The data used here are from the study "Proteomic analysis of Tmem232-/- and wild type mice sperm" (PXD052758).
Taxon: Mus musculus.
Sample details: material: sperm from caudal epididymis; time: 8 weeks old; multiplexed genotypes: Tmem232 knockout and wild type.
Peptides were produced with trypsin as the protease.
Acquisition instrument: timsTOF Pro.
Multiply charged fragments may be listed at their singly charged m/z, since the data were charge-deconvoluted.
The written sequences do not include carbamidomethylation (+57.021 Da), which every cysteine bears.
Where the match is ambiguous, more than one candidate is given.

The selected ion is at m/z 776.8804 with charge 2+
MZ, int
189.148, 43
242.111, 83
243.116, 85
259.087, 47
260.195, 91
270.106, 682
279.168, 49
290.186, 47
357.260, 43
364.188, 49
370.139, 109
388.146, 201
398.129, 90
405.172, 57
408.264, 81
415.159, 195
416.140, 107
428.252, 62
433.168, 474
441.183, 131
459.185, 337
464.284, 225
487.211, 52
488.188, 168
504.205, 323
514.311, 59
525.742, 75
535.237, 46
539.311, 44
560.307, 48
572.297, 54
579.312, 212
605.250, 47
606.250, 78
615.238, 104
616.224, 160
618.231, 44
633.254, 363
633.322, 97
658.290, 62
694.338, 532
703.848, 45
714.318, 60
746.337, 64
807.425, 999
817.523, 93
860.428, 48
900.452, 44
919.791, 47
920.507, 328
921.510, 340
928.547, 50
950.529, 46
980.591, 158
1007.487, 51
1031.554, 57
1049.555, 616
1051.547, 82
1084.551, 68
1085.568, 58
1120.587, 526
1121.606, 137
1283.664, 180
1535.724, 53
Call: (+26.02)-ENYAELLDDGFLK
Reliability: 90%
Modifications: an acetaldehyde adduct on the N-terminus
Calculated monoisotopic mass: 1551.7457 Da
Error: +0.4 ppm
Backbone bonds with an ion: 9 of 12
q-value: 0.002
Species: Mus musculus
Precursor neutral mass: 1551.746 Da
Assignments: y2 +LK at 260.20; y4 +GF at 464.28; y5 +D at 579.31; y6 +D at 694.34; y7 +L at 807.43; y8 +L at 920.51; y9 +E at 1049.56; y10 +A at 1120.59; y11 +Y at 1283.66; b2 +(+26.02)-EN at 270.11; b3 +Y at 433.17; b4 +A at 504.21; b5 +E at 633.25; b6 +L at 746.34; y9-H2O at 1031.55; y11-H2O++ at 633.32; b3-H2O at 415.16; b3-NH3 at 416.14; b5-H2O at 615.24; b5-NH3 at 616.22; a2 at 242.11; a3 at 405.17; y8 13C at 921.51